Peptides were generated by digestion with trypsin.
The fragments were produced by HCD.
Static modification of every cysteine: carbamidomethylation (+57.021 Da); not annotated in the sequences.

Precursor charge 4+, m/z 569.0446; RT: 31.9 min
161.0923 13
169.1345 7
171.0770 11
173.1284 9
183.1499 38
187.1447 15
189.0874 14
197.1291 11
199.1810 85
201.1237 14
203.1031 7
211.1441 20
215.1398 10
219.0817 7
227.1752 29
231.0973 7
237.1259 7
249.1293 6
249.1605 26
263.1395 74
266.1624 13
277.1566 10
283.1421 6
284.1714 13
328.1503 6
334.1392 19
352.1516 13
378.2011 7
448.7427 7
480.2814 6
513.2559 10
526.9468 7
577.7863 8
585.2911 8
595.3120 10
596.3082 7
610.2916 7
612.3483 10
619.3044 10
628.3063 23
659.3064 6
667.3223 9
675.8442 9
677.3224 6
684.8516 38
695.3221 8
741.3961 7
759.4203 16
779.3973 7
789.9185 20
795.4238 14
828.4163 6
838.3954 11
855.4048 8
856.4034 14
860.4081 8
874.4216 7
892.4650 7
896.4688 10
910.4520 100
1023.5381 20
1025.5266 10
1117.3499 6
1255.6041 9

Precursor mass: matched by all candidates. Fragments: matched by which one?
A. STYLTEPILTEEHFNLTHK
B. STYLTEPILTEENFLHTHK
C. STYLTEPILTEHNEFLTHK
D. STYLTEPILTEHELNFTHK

It is A, STYLTEPILTEEHFNLTHK.

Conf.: very strong, 99%
Peaks accounted for: 161.0923 a(2); 171.0770 b(2)-H2O; 189.0874 b(2); 266.1624 y(2)-H2O; 284.1714 y(2); 328.1503 int. TEP; 334.1392 b(3)-H2O; 352.1516 b(3); 378.2011 int. TYL; 448.7427 y(7)++; 513.2559 y(8)++; 526.9468 y(13)+++; 577.7863 y(9)++; 595.3120 y(5)-NH3; 612.3483 y(5); 619.3044 y(10)-H2O++; 628.3063 y(10)++; 675.8442 y(11)-H2O++; 677.3224 b(6)-H2O; 684.8516 y(11)++; 695.3221 b(6); 741.3961 y(12)++; 759.4203 y(6); 789.9185 y(13)++; 896.4688 y(7); 1025.5266 y(8); 1255.6041 y(10)